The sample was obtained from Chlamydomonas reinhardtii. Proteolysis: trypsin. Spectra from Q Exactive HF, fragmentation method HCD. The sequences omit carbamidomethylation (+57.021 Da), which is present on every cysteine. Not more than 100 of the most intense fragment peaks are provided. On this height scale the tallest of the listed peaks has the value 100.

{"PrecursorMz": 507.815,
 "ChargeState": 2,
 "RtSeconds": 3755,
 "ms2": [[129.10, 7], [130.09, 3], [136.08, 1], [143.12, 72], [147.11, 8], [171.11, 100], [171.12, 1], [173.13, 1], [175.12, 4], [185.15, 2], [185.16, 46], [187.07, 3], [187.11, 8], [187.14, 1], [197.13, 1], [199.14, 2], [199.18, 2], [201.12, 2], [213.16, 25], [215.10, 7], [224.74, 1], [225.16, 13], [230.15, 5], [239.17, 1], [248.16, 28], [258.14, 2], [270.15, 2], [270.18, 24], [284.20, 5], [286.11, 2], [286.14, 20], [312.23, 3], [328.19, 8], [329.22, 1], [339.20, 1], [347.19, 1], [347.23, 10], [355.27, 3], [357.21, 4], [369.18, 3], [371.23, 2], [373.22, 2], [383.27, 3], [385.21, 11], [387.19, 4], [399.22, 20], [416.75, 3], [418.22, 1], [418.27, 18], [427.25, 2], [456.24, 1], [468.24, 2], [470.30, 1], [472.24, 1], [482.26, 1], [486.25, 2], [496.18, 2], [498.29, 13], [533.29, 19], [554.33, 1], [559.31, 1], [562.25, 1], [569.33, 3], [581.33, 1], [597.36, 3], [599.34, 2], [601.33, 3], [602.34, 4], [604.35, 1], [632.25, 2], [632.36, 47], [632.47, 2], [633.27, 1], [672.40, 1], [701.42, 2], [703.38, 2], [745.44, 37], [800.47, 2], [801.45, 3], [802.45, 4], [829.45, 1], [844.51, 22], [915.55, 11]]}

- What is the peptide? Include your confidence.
  VAVIVDAVTK (0.99)

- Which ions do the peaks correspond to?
  147.11: y1+ +K | 248.16: y2+ +T | 347.23: y3+ +V | 418.27: y4+ +A | 533.29: y5+ +D | 632.36: y6+ +V | 745.44: y7+ +I | 373.22: y7++ | 844.51: y8+ +V | 915.55: y9+ +A | 171.11: b2+ +VA | 270.18: b3+ +V | 383.27: b4+ +I | 597.36: b6+ +VD | 129.10: y1-H2O+ | 130.09: y1-NH3+ | 230.15: y2-H2O+ | 258.14: y5-H2O++ | 143.12: a2+ | 355.27: a4+ | 173.13: internal VT-CO | 185.16: internal VI-CO | 187.07: internal DA | 187.11: internal VD-CO | 201.12: internal VT | 213.16: internal VI | 215.10: internal VD | 284.20: internal AVI | 286.14: internal VDA | 312.23: internal VIV | 328.19: internal IVD | 385.21: internal VDAV | 387.19: internal DAVT | 399.22: internal IVDA | 427.25: internal VIVD

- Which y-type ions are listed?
  y1, y2, y3, y4, y5, y6, y7, y8 and y9.

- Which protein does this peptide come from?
  Dynein gamma chain, flagellar outer arm (ODA2, Q39575), residues 3101 to 3110; the same sequence is also encoded elsewhere (other genes: 1).

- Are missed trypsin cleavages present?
  None were missed.